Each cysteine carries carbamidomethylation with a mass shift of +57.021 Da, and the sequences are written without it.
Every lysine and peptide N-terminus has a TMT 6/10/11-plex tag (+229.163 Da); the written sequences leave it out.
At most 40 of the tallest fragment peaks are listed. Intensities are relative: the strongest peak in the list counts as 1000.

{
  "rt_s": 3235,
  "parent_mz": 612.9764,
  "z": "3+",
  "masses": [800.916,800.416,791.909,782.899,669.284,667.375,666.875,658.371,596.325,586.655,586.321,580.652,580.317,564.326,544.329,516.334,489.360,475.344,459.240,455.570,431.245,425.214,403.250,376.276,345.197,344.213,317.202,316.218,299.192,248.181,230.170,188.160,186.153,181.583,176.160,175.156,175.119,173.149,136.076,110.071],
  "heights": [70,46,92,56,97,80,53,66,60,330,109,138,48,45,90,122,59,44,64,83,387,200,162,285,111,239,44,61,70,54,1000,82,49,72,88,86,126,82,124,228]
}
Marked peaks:
136.076 Imm-Y
175.119 y(1)
230.170 cleaved tag
317.202 b(1)
425.214 y(3)
580.317 p-H3PO4³⁺
669.284 y(5)
Proposed sequence: SIS[Phospho]KVDEDSYR (prob. 80%); or S[Phospho]ISKVDEDSYR (prob. 10%)
Protein: Duffy binding-like merozoite surface protein (PF3D7_1035700, Q8IJ52); Location: 637-647; Species: Plasmodium falciparum; Observed mass: 1835.907 Da

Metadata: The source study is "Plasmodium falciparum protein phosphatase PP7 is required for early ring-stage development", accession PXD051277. Species: Plasmodium falciparum 3D7. Recorded for this sample: strain: 3D7 DiCre PP7-HA:loxP; material: schizonts (saponin-lysed parasite pellet); medium: RPMI 1640 with Albumax II in human erythrocytes; extract: SMOAC phosphopeptide enrichment, basic reversed-phase fractionation; tmt channels: vehicle (DMSO) vs rapamycin-induced PP7 disruption, 5 each; fraction: fraction 4. Peptides were generated by digestion with trypsin. MS/MS on Orbitrap Eclipse, fragmentation by HCD.